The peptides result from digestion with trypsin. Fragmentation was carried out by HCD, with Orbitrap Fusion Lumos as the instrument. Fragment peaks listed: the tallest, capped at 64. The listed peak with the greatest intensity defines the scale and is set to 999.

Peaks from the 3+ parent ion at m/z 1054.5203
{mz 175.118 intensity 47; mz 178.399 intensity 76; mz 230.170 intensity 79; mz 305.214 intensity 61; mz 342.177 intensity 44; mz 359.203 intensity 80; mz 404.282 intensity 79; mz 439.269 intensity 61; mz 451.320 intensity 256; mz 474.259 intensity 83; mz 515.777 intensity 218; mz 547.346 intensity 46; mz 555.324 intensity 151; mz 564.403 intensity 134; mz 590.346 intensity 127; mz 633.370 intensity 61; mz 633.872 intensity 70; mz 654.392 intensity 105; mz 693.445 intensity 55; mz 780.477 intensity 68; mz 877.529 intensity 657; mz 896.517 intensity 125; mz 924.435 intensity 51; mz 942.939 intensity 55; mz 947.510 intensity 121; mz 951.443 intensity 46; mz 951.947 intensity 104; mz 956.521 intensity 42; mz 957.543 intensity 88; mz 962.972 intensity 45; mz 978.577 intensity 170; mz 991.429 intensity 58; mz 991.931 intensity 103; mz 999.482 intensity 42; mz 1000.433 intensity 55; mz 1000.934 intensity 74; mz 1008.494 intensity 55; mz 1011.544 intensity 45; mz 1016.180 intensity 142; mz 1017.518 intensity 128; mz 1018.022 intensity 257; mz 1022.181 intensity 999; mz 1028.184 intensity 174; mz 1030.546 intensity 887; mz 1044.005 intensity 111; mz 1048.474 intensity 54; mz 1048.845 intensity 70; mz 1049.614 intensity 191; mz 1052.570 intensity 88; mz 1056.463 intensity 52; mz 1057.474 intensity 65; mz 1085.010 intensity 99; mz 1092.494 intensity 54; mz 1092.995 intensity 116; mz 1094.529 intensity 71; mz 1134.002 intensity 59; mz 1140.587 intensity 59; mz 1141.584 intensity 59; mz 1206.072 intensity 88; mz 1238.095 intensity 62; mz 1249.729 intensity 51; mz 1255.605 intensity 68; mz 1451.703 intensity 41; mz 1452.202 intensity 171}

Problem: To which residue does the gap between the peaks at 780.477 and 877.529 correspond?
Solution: The peaks are 97.052 apart, matching proline (P) with residue mass 97.053.

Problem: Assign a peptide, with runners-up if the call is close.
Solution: (tmtpro)-EERIDT(ph)PPAC(cam)TEESIATPSEIK(tmtpro)
Chance of being right: 0.99
Could also be: nothing close

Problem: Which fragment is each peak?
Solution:
- y1, 451.320
- y2, 564.403
- y3, 693.445
- y4, 780.477
- y5, 877.529
- y5++, 439.269
- y6, 978.577
- y7, 1049.614
- y9, 1249.729
- y16++, 1017.518
- b5, 947.510
- b5++, 474.259
- b14++, 1000.433
- b16++, 1092.494
- b6-H3PO4, 1030.546
- b6-H3PO4++, 515.777
- b14-H3PO4++, 951.443
- b14-H2O++, 991.429
- b17-H2O++, 1134.002
- p-NH3+++, 1048.845
- intact tag, 305.214
- b14-H2O++ isotope, 991.931
- b14++ isotope, 1000.934
- y16++ isotope, 1018.022
- b16++ isotope, 1092.995

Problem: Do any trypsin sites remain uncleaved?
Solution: Yes, 1; the enzyme did not cut after R3.

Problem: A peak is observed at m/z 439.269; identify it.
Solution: Ion: y5++. m/z: 439.269. Corresponds to the last 5 residues (PSEIK), charge 2+.